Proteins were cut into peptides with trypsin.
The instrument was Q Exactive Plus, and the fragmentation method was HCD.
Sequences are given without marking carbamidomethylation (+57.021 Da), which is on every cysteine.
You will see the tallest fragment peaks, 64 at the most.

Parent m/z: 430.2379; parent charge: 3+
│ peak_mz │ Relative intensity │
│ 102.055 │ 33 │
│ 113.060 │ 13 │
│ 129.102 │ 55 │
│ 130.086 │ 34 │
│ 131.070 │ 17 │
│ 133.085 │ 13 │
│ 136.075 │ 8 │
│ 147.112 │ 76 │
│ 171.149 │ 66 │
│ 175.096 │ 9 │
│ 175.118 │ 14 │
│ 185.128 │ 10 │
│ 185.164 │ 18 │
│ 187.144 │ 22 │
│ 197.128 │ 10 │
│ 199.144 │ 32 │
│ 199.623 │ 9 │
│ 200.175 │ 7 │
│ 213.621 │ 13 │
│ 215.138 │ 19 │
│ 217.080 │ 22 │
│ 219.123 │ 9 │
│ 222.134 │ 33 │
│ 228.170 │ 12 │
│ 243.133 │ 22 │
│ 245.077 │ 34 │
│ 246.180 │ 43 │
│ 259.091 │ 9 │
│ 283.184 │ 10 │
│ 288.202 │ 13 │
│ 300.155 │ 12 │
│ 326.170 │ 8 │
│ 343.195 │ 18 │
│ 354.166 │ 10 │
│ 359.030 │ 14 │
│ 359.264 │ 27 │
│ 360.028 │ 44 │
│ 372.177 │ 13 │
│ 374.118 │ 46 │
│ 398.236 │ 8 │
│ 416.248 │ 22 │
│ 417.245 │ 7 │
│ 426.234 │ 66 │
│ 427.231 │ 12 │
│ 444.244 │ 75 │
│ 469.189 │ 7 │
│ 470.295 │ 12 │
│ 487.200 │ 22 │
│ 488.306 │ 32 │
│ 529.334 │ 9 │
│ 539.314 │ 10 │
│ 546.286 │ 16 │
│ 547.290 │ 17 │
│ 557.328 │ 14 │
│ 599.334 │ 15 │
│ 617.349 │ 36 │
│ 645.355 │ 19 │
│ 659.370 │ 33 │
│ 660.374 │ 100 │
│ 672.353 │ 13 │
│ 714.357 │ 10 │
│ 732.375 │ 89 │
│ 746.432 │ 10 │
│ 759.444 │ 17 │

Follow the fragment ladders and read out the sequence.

For precursor m/z 430.2379 and charge 3+: neutral mass 1287.692 Da.

y ladder, starting at 19.018 for water plus a proton, read from the C-terminus:
y1 147.112: +128.094 = K
y2 246.180: +99.068 = V
y3 359.264: +113.084 = L/I
y4 488.306: +129.042 = E
y5 617.349: +129.043 = E
y6 732.375: +115.026 = D
Mass difference, last y ion to MH+: 556.32 = a stretch of undetermined residues

The b series is read from the N-terminus and starts from a proton (1.007):
b2 228.170: +227.163 = possibly K + V (order not shown)
b3 343.195: +115.025 = D
b4 444.244: +101.049 = T
b5 557.328: +113.084 = L/I
b6 672.353: +115.025 = D

What the steps support is <227.163>DTLDEELVK; they leave the rest open. Mass does not tell L from I, so L stands for either.

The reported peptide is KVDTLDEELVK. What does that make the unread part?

- KV: calculated 227.163, observed 227.163
Total: 1287.692 Da calculated, 1287.692 Da from the precursor.

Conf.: firm, 99%
Explained peaks:
  732.375 y6
  147.112 y1
  444.244 b4
  426.234 b4-18
  129.102 y1-18
  374.118 DEE internal
  246.180 y2
  617.349 y5
  130.086 y1-17
  102.055 imm E
  488.306 y4
  359.264 y3
  487.200 LDEE internal
  416.248 a4
  343.195 b3
  599.334 y5-18
  557.328 b5
  672.353 b6
  372.177 EEL internal
  213.621 b4-18(2+)
  470.295 y4-18
  228.170 b2
  714.357 y6-18
  539.314 b5-18
  354.166 EEL-18 internal
  529.334 a5
  326.170 b3-17
  200.175 a2